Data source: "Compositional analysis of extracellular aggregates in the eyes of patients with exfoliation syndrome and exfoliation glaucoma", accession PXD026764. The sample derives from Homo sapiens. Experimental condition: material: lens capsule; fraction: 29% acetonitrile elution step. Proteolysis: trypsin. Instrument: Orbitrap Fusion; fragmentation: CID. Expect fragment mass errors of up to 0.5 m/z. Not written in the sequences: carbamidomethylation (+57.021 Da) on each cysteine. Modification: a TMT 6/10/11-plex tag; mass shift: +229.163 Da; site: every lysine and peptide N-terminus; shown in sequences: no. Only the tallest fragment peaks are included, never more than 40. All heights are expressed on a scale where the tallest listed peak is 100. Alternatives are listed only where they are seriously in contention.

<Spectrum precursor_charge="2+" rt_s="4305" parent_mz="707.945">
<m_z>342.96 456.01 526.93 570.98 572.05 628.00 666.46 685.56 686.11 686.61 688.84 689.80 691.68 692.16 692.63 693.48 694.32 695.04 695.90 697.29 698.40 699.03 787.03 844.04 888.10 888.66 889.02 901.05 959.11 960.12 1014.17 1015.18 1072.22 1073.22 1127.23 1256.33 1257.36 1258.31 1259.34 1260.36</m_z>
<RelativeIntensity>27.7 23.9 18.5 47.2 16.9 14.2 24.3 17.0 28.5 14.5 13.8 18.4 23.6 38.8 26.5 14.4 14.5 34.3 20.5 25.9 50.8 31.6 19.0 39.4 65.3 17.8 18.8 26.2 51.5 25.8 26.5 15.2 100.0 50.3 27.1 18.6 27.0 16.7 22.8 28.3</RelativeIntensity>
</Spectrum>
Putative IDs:
- IIATSQ[+0.9840]GLLIR	probable
PTMs: deamidation on Q6
Elemental formula: C61[13C]4H116N15[15N]O18
Calculated mass: 1413.8758 Da
Matched intensity: 55%
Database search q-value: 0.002
Precursor neutral mass: 1413.875 Da
Order taken from the database: S5-Q6, I10-R11
Marked peaks:
342.96,b1
456.01,b2
526.93,b3
570.98,y5
572.05,y5 isotope
628.00,b4
699.03,parent-H2O 2+
787.03,y7
844.04,b6
888.10,y8
901.05,b7
959.11,y9
960.12,y9 isotope
1014.17,b8
1015.18,b8 isotope
1072.22,y10
1073.22,y10 isotope
1127.23,b9